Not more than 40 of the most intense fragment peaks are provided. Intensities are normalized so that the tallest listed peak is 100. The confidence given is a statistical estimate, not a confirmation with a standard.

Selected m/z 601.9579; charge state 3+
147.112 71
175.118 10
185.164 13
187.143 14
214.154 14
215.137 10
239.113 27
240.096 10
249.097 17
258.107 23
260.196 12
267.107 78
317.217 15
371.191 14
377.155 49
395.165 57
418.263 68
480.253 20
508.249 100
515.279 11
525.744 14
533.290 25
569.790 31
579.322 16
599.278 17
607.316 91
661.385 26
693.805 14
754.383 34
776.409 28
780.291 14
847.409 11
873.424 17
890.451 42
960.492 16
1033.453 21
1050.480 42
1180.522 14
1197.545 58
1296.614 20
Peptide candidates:
1. HEQIVFC[Carbamidomethyl]NDKDTGLK (99%)
Chemical formula: C77H122N22O26S; Precursor error: -5.7 ppm; Backbone bonds with an ion: 13 of 14; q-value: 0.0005; Protein match: Leucine dehydrogenase (Fjoh_2201, A5FHT8); Position in protein: 51-65; Taxon: Flavobacterium johnsoniae; Observed mass: 1802.852 Da; Order taken from the database: H1-E2
Labelled peaks:
  147.112 y1
  239.113 a2
  240.096 int(EQ-H2O)
  249.097 b2-H2O
  258.107 int(EQ)
  260.196 y2
  267.107 b2
  317.217 y3
  371.191 int(EQI)
  377.155 b3-H2O
  395.165 b3
  418.263 y4
  480.253 a4
  508.249 b4
  515.279 y5-H2O
  525.744 y9++
  533.290 y5
  579.322 a5
  599.278 y10++
  607.316 b5
  661.385 y6
  693.805 b11++
  754.383 b6
  776.409 y7
  873.424 y8-NH3
  890.451 y8
  1033.453 y9-NH3
  1050.480 y9
  1180.522 y10-NH3
  1197.545 y10
  1296.614 y11

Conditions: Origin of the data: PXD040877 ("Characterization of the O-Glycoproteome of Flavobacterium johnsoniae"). The sample derives from Flavobacterium johnsoniae UW101. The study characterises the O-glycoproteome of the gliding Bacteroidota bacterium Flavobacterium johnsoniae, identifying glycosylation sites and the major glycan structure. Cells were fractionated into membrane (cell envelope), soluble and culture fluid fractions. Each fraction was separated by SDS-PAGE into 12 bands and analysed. Recorded for this sample: strain: UW101; material: soluble fraction; extract: SDS-PAGE gel bands, trypsin digest. The protease used was trypsin. Acquired on Orbitrap Fusion Lumos.